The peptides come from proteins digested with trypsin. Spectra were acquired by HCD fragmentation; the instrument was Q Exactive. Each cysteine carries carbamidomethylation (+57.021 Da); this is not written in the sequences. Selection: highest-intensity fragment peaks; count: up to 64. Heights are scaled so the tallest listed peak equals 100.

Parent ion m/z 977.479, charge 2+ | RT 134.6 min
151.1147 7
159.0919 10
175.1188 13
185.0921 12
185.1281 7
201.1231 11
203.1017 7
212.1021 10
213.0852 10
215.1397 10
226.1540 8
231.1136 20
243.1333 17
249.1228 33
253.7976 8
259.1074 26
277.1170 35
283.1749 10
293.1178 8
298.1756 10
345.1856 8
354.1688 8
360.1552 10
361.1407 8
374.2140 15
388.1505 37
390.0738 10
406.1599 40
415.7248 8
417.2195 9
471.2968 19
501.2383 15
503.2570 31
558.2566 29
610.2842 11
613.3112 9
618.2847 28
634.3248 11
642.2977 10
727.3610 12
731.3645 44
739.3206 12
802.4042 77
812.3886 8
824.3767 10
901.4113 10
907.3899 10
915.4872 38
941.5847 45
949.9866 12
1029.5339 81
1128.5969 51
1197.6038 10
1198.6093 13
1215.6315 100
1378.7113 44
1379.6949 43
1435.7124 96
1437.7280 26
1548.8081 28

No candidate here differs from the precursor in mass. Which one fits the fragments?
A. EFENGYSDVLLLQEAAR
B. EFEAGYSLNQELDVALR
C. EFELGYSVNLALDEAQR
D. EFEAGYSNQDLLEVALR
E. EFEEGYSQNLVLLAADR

C fits best. Matched b and y ion counts: 4 for A, 4 for B, 16 for C, 4 for D and 4 for E.

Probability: 0.99
Peak labels:
175.12	y1
185.13	int LA
215.14	int EL-CO
243.13	int EL
249.12	a2
259.11	b2-H2O
277.12	b2
374.21	y3
388.15	b3-H2O
406.16	b3
501.24	b4-H2O
503.26	y4
558.26	b5-H2O
618.28	y5
731.36	y6
739.32	b6
802.40	y7
915.49	y8
1029.53	y9
1128.60	y10
1198.61	y11-NH3
1215.63	y11
1378.71	y12
1435.71	y13
1548.81	y14